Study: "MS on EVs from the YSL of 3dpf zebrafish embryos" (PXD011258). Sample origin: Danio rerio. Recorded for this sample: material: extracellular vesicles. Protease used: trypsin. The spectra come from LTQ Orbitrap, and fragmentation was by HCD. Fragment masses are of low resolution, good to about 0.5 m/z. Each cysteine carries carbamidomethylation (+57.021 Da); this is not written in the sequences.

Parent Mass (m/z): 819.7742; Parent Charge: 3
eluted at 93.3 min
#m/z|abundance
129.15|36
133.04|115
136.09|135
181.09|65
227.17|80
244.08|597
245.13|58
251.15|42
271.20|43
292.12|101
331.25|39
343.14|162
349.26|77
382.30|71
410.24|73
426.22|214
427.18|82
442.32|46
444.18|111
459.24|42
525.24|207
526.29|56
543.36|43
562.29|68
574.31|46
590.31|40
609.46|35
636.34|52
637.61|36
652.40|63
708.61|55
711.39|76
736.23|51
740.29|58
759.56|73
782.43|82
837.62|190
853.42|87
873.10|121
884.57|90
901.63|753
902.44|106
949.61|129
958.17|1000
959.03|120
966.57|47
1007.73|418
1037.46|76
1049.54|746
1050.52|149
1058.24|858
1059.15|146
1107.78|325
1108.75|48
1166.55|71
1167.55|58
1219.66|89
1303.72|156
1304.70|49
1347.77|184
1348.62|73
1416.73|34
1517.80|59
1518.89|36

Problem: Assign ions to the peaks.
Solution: 331.25 -> y3, 459.24 -> y4, 574.31 -> y5, 711.39 -> y6, 782.43 -> y7, 853.42 -> y8, 966.57 -> y9, 1037.46 -> y10, 1166.55 -> y11, 1303.72 -> y12, 652.40 -> y12 2+, 1416.73 -> y13, 1517.80 -> y14, 759.56 -> y14 2+, 837.62 -> y16 2+, 873.10 -> y17 2+, 901.63 -> y18 2+, 958.17 -> y19 2+, 1007.73 -> y20 2+, 1058.24 -> y21 2+, 1107.78 -> y22 2+, 244.08 -> b2, 343.14 -> b3, 444.18 -> b4, 543.36 -> b5, 129.15 -> y1-H2O, 442.32 -> y4-NH3, 227.17 -> b2-NH3, 426.22 -> b4-H2O, 525.24 -> b5-H2O, 1049.54 -> y21-H2O 2+ or y21-NH3 2+, 427.18 -> b4-H2O isotope, 1167.55 -> y11 isotope, 1304.70 -> y12 isotope, 1518.89 -> y14 isotope

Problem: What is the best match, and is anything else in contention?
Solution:
- DQVTVIGAGVTLHEALAAHDQLAK - 99%